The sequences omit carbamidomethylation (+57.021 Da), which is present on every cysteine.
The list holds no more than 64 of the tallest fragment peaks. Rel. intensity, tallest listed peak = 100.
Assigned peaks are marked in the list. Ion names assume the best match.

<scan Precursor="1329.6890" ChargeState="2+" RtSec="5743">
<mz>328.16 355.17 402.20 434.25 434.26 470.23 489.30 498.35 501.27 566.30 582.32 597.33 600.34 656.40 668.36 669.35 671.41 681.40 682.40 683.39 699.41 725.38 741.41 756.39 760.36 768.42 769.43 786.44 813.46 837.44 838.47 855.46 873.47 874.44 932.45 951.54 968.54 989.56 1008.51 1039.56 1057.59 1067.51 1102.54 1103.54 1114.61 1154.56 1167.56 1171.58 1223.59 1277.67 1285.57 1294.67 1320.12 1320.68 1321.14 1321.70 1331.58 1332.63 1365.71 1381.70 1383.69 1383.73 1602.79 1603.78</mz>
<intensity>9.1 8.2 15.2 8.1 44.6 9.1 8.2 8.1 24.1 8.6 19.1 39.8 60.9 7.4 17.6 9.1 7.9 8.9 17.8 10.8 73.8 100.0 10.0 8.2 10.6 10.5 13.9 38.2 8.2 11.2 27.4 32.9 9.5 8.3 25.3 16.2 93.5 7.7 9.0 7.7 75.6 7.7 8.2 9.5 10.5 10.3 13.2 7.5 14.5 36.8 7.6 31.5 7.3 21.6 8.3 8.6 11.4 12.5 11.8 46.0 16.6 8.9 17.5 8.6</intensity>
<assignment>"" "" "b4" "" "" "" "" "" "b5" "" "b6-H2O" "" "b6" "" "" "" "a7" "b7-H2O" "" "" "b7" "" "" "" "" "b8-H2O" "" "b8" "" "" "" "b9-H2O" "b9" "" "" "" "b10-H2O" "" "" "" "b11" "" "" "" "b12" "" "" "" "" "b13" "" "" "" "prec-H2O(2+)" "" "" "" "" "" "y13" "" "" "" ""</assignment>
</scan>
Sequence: NSSIVVVSSIAGYTPMDLIGAYSVSK (prob. 0.90)
Mods: none; Theoretical neutral mass: 2657.3622 Da; Precursor mass error: +0.5 ppm; Bond coverage: 9 of 25; Protein match: Dehydrogenase/reductase SDR family member 4 (XAT740_LOCUS1146, A0A813QCG2); Position in protein: 137-162; Neutral mass: 2657.363 Da; Residues whose order the peaks leave open: N1-I4, I10-A11, T14-K26

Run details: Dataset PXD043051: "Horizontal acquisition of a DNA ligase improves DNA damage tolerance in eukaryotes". Derived from Adineta vaga. The protein sample was treated with trypsin for digestion. Instrument | timsTOF Pro.